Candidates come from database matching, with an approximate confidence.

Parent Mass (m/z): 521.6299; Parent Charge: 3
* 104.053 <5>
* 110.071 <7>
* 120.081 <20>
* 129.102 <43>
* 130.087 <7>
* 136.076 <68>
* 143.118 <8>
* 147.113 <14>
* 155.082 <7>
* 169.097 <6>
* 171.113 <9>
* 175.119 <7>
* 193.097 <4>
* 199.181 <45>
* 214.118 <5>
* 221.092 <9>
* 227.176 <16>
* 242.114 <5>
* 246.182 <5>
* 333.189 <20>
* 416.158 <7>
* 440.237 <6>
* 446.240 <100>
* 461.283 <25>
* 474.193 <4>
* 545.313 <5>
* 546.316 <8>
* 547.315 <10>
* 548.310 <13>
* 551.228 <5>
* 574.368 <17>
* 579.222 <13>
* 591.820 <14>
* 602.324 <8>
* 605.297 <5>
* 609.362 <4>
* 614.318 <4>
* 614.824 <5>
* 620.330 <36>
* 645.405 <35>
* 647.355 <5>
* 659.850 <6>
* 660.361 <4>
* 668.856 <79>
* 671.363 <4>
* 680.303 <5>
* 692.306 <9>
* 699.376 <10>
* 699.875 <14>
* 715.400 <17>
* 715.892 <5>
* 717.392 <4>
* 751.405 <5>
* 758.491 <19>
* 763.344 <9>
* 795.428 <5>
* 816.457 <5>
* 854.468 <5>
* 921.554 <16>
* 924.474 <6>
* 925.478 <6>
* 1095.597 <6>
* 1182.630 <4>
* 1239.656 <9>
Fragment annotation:
y1 +R: 175.119
y3 +GT: 333.189
y4 +K: 461.283
y5 +L: 574.368
y6 +A: 645.405
y7 +I: 758.491
y8 +Y: 921.554
y9 +C[+71.0371]: 1095.597
y10 +S: 1182.630
y10^2+: 591.820
y11 +G: 1239.656
y11^2+: 620.330
y12^2+ +P: 668.856
y12^3+: 446.240
b2 +IL: 227.176
y12-18^2+: 659.850
a2: 199.181
int PG: 155.082
int PGS: 242.114
int PGSC[+71.0371]: 416.158
int PGSC[+71.0371]Y: 579.222
int PGSC[+71.0371]YI: 692.306
imm Y: 136.076
Candidates:
- ILPGSC[+71.0371]YIALKGTR (very likely)
Error: +1.8 ppm
Share of listed intensity explained: 63%
Protein: UDP-N-acetylmuramoyl-L-alanyl-D-glutamate--2,6-diaminopimelate ligase (murE, B2UPL3)

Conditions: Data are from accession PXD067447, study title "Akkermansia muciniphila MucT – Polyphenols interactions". The sample was sourced from Akkermansia muciniphila ATCC BAA-835. Conditions of this sample: strain: MucT (ATCC BAA-835); material: cells; medium: basal medium; treatment: vehicle control; time: 12 h. Digestion was done with trypsin. For these measurements the instrument was Orbitrap Exploris 480 and fragmentation was done by HCD.